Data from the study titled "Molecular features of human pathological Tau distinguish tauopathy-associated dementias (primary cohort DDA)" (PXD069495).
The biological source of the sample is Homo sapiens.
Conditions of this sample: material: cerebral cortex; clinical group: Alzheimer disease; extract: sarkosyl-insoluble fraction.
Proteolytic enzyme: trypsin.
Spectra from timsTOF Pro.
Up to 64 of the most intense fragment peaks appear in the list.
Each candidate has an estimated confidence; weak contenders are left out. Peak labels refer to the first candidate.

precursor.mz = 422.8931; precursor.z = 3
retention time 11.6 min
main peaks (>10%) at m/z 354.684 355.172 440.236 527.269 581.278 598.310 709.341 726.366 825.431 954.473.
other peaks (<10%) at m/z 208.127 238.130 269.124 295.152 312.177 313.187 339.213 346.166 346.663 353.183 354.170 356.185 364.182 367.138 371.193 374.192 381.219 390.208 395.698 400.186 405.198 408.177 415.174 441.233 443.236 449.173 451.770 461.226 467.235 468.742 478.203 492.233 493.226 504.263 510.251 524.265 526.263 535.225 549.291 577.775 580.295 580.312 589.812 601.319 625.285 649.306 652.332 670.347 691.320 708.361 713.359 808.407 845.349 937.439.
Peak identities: 312.177 [y2]; 440.236 [y3]; 527.269 [y4]; 598.310 [y5]; 726.366 [y6]; 825.431 [y7]; 954.473 [y8]; 313.187 [b3]; 295.152 [y2-NH3]; 580.295 [y5-H2O]; 581.278 [y5-NH3]; 708.361 [y6-H2O]; 709.341 [y6-NH3]; 354.684 [y6-H2O^2+]; 355.172 [y6-NH3^2+]; 808.407 [y7-NH3]; 937.439 [y8-NH3]; 468.742 [y8-H2O^2+]; 524.265 [b5-NH3]; 652.332 [b6-NH3]; 353.183 [int(QLE-H2O)]; 371.193 [int(QLE)]
Possible sequences:
- AQLEVQASQHR	99%
PTMs: none | Formula: C52H87N19O18 | Backbone bonds with an ion: 7 of 10 | Protein match: CAP-Gly domain-containing linker protein 2 (CLIP2, Q9UDT6) | Position in protein: 705-715 | Observed mass: 1265.657 Da | Residues the ladder does not order: A1-L3, H10-R11